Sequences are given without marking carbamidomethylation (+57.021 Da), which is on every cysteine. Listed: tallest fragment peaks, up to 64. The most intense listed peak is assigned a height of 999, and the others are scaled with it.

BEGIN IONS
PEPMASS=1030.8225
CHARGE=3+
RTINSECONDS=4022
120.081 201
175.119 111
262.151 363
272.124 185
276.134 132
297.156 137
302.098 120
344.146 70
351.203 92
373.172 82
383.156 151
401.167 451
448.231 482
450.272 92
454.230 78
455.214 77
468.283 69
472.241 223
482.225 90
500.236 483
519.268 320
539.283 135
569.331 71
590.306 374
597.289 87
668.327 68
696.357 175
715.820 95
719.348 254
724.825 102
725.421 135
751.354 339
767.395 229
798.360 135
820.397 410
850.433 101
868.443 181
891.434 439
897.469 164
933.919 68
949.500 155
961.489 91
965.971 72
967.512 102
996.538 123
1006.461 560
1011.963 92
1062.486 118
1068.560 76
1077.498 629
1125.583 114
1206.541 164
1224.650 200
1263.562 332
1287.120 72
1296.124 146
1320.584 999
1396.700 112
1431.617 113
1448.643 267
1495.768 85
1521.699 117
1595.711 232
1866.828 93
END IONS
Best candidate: VGDEVPVATVTGVGDVFQGGEADATEAAWSR - fairly confident, 90%
PTMs: none; Elemental formula: C133H204N36O49; Precursor mass error: -3.9 ppm; Cleavages seen: 27 of 30; From protein: Immediate early response gene 5 protein (IER5, Q5VY09); Position in protein: 113-143; Protein's organism: Homo sapiens; Precursor neutral mass: 3089.446 Da
Assignments: 175.119 is y1 +R, 262.151 is y2 +S, 448.231 is y3 +W, 519.268 is y4 +A, 590.306 is y5 +A, 719.348 is y6 +E, 820.397 is y7 +T, 891.434 is y8 +A, 1006.461 is y9 +D, 1077.498 is y10 +A, 1206.541 is y11 +E, 1263.562 is y12 +G, 1320.584 is y13 +G, 1448.643 is y14 +Q, 724.825 is y14++, 1595.711 is y15 +F, 798.360 is y15++, 1866.828 is y18 +GDV, 933.919 is y18++, 1011.963 is y20++ +GV, 1062.486 is y21++ +T, 1296.124 is y26++, 272.124 is b3 +VGD, 401.167 is b4 +E, 500.236 is b5 +V, 597.289 is b6 +P, 696.357 is b7 +V, 767.395 is b8 +A, 868.443 is b9 +T, 967.512 is b10 +V, 1068.560 is b11 +T, 1125.583 is b12 +G, 1224.650 is b13 +V, 1396.700 is b15 +GD, 1495.768 is b16 +V, 1431.617 is y14-NH3, 715.820 is y14-H2O++, 1287.120 is y26-H2O++, 383.156 is b4-H2O, 482.225 is b5-H2O, 850.433 is b9-H2O, 949.500 is b10-H2O, 373.172 is a4, 472.241 is a5, 276.134 is internal FQ, 302.098 is internal GDE, 344.146 is internal DEV, 468.283 is internal PVATV, 569.331 is internal PVATVT, 120.081 is imm(F)

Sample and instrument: The specimen is from Homo sapiens. Conditions of this sample: strain: U2OS; material: cells; method: Q Exactive HF; fraction: F3. Proteins were proteolysed with trypsin. Precursors were fragmented using HCD.